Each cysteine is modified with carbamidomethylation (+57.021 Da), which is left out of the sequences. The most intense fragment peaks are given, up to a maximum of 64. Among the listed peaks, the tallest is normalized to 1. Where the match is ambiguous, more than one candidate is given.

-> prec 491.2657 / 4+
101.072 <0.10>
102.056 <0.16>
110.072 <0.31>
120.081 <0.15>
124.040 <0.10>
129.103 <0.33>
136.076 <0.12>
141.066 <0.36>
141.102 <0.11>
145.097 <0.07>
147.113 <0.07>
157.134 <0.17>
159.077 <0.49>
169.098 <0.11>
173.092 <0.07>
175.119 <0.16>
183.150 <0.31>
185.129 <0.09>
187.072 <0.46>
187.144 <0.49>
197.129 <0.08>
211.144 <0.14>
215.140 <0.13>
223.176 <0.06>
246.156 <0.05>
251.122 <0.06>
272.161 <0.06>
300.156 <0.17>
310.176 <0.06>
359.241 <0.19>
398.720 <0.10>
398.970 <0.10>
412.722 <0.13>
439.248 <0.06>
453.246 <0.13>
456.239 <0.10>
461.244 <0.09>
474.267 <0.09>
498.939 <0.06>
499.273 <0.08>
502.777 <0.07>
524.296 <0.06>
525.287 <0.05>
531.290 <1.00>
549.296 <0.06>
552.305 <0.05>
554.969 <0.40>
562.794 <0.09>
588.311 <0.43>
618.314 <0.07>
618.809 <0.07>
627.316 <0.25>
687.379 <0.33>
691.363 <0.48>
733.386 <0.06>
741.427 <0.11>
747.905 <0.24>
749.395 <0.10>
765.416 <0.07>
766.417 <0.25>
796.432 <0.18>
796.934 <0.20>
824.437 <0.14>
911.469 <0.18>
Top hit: GEIAPLKENVSHVNDLAR
Assignment confidence: almost certain, 99%
Modifications: none
Formula: C84H140N26O28
Cleavages seen: 15 of 17
Protein match: Dystrophin (DMD, P11532)
Position in protein: 2983-3000
Taxon: Homo sapiens
Neutral mass: 1961.034 Da
Residues whose order the peaks leave open: G1-E2, N9-V10
Peak labels: 102.056 is imm E; 110.072 is imm H; 141.102 is internal AP-CO; 157.134 is internal IA-CO; 159.077 is a2; 169.098 is internal AP; 175.119 is y1; 183.150 is internal PL-CO; 185.129 is internal IA; 187.072 is b2; 211.144 is internal PL; 246.156 is y2; 272.161 is a3; 300.156 is b3; 359.241 is y3; 412.722 is y7²⁺; 456.239 is y8²⁺; 461.244 is y12³⁺; 474.267 is y4; 498.939 is y13³⁺; 499.273 is y13³⁺+i; 531.290 is y14³⁺; 554.969 is y15³⁺; 562.794 is y10²⁺; 588.311 is y5; 618.314 is y11-H2O²⁺; 627.316 is y11²⁺; 687.379 is y6; 691.363 is y12²⁺; 747.905 is y13²⁺; 796.432 is y14²⁺; 796.934 is y14²⁺+i; 824.437 is y7; 911.469 is y8

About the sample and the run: Origin (species): Homo sapiens. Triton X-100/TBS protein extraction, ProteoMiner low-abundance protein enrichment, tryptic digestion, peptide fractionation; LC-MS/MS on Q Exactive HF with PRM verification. The sample: material: kidney tissue; method: LC-MS/MS, Q Exactive HF. The enzyme used for digestion was trypsin. Note that fragmentation was by HCD.